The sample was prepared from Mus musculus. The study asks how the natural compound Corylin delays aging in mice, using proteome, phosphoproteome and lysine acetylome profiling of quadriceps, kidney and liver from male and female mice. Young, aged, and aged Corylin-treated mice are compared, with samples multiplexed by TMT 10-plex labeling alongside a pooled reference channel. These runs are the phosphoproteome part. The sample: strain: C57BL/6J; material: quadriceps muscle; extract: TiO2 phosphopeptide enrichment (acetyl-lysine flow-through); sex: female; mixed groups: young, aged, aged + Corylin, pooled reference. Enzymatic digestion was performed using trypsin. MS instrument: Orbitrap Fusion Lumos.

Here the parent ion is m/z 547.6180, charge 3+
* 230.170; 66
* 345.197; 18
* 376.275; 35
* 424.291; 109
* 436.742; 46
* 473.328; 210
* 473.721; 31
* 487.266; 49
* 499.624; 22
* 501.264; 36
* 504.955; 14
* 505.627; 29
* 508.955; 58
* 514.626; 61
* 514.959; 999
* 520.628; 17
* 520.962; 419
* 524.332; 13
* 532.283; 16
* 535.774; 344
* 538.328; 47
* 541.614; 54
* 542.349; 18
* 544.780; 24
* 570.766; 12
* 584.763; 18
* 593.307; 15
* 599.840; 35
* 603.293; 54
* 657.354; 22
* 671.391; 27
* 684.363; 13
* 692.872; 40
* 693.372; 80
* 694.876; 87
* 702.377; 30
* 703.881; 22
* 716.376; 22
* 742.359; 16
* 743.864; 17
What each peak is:
precursor-98^3: 514.959
b8-98^2: 535.774
y2: 473.328
cleaved tag: 230.170
b4: 603.293
precursor-18^3: 541.614
b6^2: 436.742
b7^2: 501.264
y1: 376.275
y9-98^2: 599.840
y4-98: 671.391
b5: 716.376
y3-98: 542.349
b1: 345.197
b8^2: 584.763
Call: [TMT6plex]-DGSNIRES[Phospho]PK[TMT6plex]
Certainty: 99%
Competing matches: none
Modified residues: a TMT 6/10/11-plex tag on the N-terminus, phosphorylation on S8 and a TMT 6/10/11-plex tag on K10
Elemental formula: C60[13C]8H116N17[15N]2O25P
Calculated mass: 1639.8336 Da
Precursor error: -0.9 ppm
Explained intensity: 61%
Bond coverage: 7 of 9
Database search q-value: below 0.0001
Protein match: Titin (Ttn, A2ASS6)
Protein positions: 12943-12952
Residues the ladder does not order: G2-N4